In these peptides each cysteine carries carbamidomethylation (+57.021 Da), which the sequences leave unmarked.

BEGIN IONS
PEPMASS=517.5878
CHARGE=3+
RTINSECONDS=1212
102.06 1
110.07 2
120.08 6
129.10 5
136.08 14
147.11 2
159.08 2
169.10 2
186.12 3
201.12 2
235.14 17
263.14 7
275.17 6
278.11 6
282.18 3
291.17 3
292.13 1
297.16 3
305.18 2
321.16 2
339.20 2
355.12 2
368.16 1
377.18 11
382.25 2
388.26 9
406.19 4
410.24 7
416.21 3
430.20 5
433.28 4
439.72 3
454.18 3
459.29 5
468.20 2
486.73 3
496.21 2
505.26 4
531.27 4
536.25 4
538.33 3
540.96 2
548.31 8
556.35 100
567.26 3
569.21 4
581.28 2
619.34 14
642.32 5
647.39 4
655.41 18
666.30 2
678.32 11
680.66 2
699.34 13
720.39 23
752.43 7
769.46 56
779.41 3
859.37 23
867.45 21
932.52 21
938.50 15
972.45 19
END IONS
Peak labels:
y7: 720.39
y8: 867.45
y9: 938.50
immonium Y: 136.08
y6: 619.34
y5: 548.31
immonium F: 120.08
y1-H2O: 129.10
y4: 433.28
internal TADK: 416.21
y2-H2O: 186.12
b7-H2O: 666.30
y3: 305.18
b2: 159.08
y1: 147.11
internal SGF: 292.13
Top candidate: TGSGFYAFTADKTGK
Est. probability: 99%
PTMs: none | Precursor error: +0.2 ppm | Explained intensity: 23% | Bonds covered: 9 of 14 | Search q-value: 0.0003 | Order not fixed by the main ion series: T1-G2, S3-Y6, T13-G14

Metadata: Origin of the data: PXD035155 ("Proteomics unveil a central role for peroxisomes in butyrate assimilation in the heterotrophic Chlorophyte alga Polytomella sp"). In terms of species, the sample is from Polytomella sp. SAG 198.80. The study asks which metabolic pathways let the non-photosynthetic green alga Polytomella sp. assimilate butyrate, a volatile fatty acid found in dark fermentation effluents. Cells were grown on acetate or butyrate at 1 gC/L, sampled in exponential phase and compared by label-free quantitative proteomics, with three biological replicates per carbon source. Recorded for this sample: strain: SAG 198.80; material: cells; medium: HBP medium with butyrate (1 gC/L); time: exponential growth phase. Digestion enzyme: trypsin. MS used: Q Exactive HF.